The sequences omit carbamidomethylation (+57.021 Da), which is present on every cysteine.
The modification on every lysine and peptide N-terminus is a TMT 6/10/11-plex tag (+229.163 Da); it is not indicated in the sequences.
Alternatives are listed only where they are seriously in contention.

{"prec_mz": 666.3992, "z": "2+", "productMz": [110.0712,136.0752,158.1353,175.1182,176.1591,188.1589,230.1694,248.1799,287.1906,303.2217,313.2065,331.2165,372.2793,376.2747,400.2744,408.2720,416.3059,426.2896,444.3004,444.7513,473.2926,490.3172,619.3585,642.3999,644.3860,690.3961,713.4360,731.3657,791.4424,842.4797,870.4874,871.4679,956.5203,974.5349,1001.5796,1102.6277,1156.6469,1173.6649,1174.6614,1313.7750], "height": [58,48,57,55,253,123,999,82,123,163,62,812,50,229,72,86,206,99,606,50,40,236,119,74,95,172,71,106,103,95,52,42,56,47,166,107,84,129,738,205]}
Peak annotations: 376.2747 y1 +K, 490.3172 y2 +N, 619.3585 y3 +E, 690.3961 y4 +A, 791.4424 y5 +T, 444.7513 y6++ +P, 1001.5796 y7 +L, 331.2165 b1 +T, 444.3004 b2 +L, 642.3999 b4 +PT, 713.4360 b5 +A, 842.4797 b6 +E, 956.5203 b7 +N, 473.2926 y2-NH3, 870.4874 y6-H2O, 871.4679 y6-NH3, 426.2896 b2-H2O, 303.2217 a1, 416.3059 a2, 230.1694 cleaved tag
Peptide matches:
#1 TLPTAENK (confidence 0.99)
Formula: C53[13C]8H104N12[15N]2O18
Theoretical neutral mass: 1330.7862 Da
Precursor mass error: -1.8 ppm
Explained intensity: 63%
Bonds covered: 7 of 7
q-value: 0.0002
Protein match: Uncharacterized protein (NEMVEDRAFT_v1g212940, A7SIU3)
Protein positions: 101-108
Species: Nematostella vectensis
Neutral mass: 1330.784 Da
Order not shown by the fragments: none

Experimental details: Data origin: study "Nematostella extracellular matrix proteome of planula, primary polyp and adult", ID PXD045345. Sample origin: Nematostella vectensis. Sample conditions: material: decellularized mesoglea (extracellular matrix). Peptides were produced with trypsin as the protease. What were the spectra measured on? Q Exactive.